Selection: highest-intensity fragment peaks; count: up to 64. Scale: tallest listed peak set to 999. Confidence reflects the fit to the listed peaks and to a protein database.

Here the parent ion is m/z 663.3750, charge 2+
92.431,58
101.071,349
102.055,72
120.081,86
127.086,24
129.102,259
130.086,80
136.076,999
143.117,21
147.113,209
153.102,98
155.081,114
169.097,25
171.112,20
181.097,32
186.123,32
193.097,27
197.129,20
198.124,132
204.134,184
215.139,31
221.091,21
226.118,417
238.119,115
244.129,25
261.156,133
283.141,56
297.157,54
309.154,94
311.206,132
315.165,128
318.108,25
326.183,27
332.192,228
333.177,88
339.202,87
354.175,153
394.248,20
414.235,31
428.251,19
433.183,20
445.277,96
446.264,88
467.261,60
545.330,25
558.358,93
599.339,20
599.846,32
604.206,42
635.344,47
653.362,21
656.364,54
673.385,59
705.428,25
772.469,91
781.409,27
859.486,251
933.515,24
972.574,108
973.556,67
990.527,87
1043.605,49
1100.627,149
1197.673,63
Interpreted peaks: 147.113 [y1]; 204.134 [y2]; 333.177 [y3]; 446.264 [y4]; 545.330 [y5]; 673.385 [y6]; 772.469 [y7]; 859.486 [y8]; 972.574 [y9]; 1043.605 [y10]; 1100.627 [y11]; 1197.673 [y12]; 599.339 [y12(2+)]; 226.118 [b2]; 283.141 [b3]; 354.175 [b4]; 467.261 [b5]; 653.362 [b7]; 781.409 [b8]; 129.102 [y1-18]; 130.086 [y1-17]; 186.123 [y2-18]; 315.165 [y3-18]; 428.251 [y4-18]; 656.364 [y6-17]; 635.344 [b7-18]; 101.071 [a1]; 198.124 [a2]; 326.183 [a4]; 127.086 [internal-PG-28]; 155.081 [internal-PG]; 339.202 [internal-PGAI]; 414.235 [internal-SVQV]; 102.055 [E immonium]
Interpretation: (cam)-APGAISVQVLEGK [probable, 85%]; none of these [outside chance, 15%]
Modified residues: carbamidomethylation on the N-terminus
Elemental formula: C58H100N16O19
Intensity explained: 57%
Bond coverage: 12 of 12
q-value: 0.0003
Observed mass: 1324.735 Da
Stretches of unproven order: none

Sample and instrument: Recorded for this sample: organism: Helicobacter pylori. The peptides result from digestion with trypsin.